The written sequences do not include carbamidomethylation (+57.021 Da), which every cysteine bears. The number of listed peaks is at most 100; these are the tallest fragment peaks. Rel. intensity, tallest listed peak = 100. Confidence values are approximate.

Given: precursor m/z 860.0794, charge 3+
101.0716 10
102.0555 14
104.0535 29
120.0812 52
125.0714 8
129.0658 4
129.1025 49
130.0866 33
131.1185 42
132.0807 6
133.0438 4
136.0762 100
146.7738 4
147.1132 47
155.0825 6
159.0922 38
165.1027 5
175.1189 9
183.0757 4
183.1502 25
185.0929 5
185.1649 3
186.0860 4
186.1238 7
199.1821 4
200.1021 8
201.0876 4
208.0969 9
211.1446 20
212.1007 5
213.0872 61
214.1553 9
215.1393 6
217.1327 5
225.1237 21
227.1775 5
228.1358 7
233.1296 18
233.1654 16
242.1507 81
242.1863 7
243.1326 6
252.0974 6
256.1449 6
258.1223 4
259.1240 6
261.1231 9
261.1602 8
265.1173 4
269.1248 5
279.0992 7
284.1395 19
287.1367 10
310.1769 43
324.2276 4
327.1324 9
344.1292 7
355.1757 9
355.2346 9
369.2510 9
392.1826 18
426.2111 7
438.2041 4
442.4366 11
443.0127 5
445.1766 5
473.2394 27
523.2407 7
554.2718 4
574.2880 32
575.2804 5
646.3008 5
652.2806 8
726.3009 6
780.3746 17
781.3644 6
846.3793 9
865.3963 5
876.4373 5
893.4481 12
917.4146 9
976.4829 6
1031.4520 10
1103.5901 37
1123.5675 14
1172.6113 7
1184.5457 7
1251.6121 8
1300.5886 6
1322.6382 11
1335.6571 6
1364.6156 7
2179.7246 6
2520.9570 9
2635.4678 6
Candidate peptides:
1) YPWAAGAEANPDMTPIIKENMMK 99%
PTMs: none; Molecular formula: C114H176N28O34S3; Calculated monoisotopic mass: 2577.2066 Da; Mass error: +3.8 ppm; Explained intensity: 39%; Cleavages seen: 12 of 22; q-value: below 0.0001; Source protein: ABC transporter, solute-binding protein (FUT82_03720, A0A0B7H298); Observed mass: 2577.216 Da
Explained peaks:
102.0555  Imm-E
104.0535  Imm-M
129.1025  y1-18
130.0866  y1-17
136.0762  Imm-Y
147.1132  y1
159.0922  Imm-W
200.1021  int(AAG)
233.1296  a2
261.1231  b2
324.2276  int(PII)
327.1324  int(NPD)
344.1292  int(PDM)
355.1757  int(PWA)
426.2111  int(PWAA)
445.1766  int(PDMT)
523.2407  y4
554.2718  int(PWAAGA)
646.3008  b6
652.2806  y5
780.3746  y6
846.3793  b8
876.4373  y7-17
893.4481  y7
917.4146  b9
1031.4520  b10
1103.5901  y9
1335.6571  y11

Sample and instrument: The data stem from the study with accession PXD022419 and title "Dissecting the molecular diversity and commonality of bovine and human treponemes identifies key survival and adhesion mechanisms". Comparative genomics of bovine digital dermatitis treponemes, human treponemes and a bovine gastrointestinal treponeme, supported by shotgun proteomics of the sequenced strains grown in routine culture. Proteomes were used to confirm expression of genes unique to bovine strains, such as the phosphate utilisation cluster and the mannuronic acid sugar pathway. Sample details: material: cell pellet. Digestion of the proteins employed trypsin. Data were collected on Q Exactive.